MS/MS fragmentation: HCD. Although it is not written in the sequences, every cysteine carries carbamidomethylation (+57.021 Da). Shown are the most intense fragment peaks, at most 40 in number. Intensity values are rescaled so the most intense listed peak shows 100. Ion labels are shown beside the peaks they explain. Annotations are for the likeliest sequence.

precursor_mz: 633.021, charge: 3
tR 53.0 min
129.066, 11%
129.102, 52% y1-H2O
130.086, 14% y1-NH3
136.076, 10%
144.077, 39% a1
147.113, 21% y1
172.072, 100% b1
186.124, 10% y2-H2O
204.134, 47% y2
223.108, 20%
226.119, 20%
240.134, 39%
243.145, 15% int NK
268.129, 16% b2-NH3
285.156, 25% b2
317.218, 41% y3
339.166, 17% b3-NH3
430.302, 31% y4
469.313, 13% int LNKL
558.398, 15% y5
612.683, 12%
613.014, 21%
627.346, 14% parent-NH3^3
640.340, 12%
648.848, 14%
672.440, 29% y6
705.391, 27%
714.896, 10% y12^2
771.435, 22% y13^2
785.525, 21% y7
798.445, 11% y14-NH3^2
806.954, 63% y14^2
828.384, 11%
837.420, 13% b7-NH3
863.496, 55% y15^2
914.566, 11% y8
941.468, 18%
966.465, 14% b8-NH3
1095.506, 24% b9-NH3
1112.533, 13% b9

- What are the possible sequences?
  [+43.0058]-QLAIRNDEELNKLLGK (confidence 0.99)

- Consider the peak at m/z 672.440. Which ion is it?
  At m/z 672.440 the ion is y6, which denotes the last 6 residues (NKLLGK), charge 1+.

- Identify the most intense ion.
  For m/z 172.072, the assignment is b1: the first residue (Q), charge 1+.

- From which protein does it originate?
  Histone H2A type 1-D (H2AC7, P20671), residues 85 to 100; it is shared, with other genes numbering 6.